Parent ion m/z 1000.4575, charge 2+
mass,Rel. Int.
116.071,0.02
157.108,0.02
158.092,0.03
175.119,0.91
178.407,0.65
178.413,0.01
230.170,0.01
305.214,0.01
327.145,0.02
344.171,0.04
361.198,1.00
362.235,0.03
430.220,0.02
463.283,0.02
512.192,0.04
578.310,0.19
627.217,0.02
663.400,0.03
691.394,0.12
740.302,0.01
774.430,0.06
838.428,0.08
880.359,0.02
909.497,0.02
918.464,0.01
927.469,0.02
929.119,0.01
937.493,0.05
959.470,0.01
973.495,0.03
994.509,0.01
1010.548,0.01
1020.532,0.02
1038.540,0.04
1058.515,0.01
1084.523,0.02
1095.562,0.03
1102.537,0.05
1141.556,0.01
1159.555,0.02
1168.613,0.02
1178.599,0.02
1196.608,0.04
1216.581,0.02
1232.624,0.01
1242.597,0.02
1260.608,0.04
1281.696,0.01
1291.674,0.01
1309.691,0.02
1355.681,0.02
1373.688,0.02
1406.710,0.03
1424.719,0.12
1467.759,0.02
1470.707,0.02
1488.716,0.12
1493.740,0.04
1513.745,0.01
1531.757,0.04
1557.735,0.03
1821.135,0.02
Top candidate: [TMTpro]-GTDIM[Oxidation]YTGTLDC[Trioxidation]WR (0.90)
Formula: C78[13C]7H131N19[15N]2O30S2
Theoretical neutral mass: 1998.8988 Da
Mass error: +0.8 ppm
Bonds covered: 12 of 13
Protein's organism: Homo sapiens
Precursor neutral mass: 1998.900 Da
Residues whose order the peaks leave open: Y6-T7
Ions assigned:
| m/z | ion |
|---|---|
| 157.108 | y1-H2O |
| 158.092 | y1-NH3 |
| 175.119 | y1 |
| 305.214 | whole tag |
| 344.171 | y2-NH3 |
| 361.198 | y2 |
| 362.235 | b1 |
| 463.283 | b2 |
| 512.192 | y3 |
| 578.310 | b3 |
| 627.217 | y4 |
| 663.400 | a4 |
| 691.394 | b4 |
| 740.302 | y5 |
| 774.430 | b5-CH4SO |
| 838.428 | b5 |
| 880.359 | y7-H2O |
| 937.493 | b6-CH4SO |
| 1038.540 | b7-CH4SO |
| 1084.523 | b7-H2O |
| 1095.562 | b8-CH4SO |
| 1102.537 | b7 |
| 1141.556 | b8-H2O |
| 1159.555 | b8 |
| 1196.608 | b9-CH4SO |
| 1242.597 | b9-H2O |
| 1260.608 | b9 |
| 1309.691 | b10-CH4SO |
| 1355.681 | b10-H2O |
| 1373.688 | b10 |
| 1424.719 | b11-CH4SO |
| 1470.707 | b11-H2O |
| 1488.716 | b11 |

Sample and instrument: The sample was taken from Homo sapiens. Digestion: trypsin. Recorded with HCD fragmentation (instrument: Orbitrap Fusion Lumos).